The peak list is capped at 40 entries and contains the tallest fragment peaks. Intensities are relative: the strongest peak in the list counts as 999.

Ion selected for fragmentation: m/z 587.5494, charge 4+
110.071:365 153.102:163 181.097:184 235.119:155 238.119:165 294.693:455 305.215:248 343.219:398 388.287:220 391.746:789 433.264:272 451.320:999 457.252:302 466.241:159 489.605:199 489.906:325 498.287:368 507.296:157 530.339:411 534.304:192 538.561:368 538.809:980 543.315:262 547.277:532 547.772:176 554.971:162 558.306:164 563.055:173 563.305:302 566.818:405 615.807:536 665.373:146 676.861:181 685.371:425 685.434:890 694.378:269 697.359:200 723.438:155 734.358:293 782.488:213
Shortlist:
  (tmtpro)-RS(ph)PRPDHPGT(ph)PPHK(tmtpro) | 0.99
Precursor error: +1.7 ppm
Explained intensity: 60%
Bonds covered: 6 of 13
Protein match: Wee1-like protein kinase (WEE1, P30291)
Location: 164-177
Order not fixed by the main ion series: R1-D6, P8-T10
Peak labels:
- y1, 451.320
- y2++, 294.693
- y3, 685.434
- y3++, 343.219
- y4, 782.488
- y4++, 391.746
- b6++, 547.277
- b7++, 615.807
- y5-H3PO4++, 433.264
- b2-H3PO4, 530.339
- b6-H3PO4++, 498.287
- b7-H3PO4++, 566.818
- b10-H3PO4++, 734.358
- precursor-H3PO4++++, 563.055
- internal HP, 235.119
- internal PRPD, 466.241
- imm(H), 110.071
- intact tag, 305.215
- precursor-H3PO4++++ isotope, 563.305

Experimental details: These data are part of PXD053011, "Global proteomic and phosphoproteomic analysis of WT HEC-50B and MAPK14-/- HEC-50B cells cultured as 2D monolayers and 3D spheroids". In terms of species, the sample is from Homo sapiens. Sample details: strain: HEC-50B; material: cells; time: 12 days culture; extract: phosphopeptides (Fe-NTA enrichment); mixed conditions: wild type and MAPK14 knockout, 2D monolayer and 3D spheroid; fraction: 4. Proteolytic enzyme: trypsin. MS instrument: Orbitrap Exploris 480 | fragmentation: HCD.